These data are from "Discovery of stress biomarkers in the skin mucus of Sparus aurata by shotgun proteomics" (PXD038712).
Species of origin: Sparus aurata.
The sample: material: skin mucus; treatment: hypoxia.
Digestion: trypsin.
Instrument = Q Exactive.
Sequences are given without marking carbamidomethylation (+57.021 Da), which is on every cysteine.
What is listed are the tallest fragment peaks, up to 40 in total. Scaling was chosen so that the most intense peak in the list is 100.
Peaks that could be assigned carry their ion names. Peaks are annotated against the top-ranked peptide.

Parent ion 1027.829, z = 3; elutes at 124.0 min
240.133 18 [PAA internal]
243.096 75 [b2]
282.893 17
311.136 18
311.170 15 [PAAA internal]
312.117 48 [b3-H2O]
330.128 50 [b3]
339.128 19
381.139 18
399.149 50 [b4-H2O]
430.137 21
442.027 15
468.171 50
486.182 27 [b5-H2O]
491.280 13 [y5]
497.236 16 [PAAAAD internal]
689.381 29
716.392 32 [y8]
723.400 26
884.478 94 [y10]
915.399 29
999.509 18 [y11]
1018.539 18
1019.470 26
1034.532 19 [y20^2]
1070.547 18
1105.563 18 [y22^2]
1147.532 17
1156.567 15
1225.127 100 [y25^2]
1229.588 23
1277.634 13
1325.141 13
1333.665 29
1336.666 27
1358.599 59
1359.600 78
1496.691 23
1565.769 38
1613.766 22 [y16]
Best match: (+42.01)-AESSSEPAAAADLLIEQNKDDPAGPAGSISK
Est. probability: 90%
PTMs: acetylation on the N-terminus; Elemental formula: C129H209N35O52; Intensity explained: 49%; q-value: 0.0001; Species: Sparus aurata; Measured neutral mass: 3080.465 Da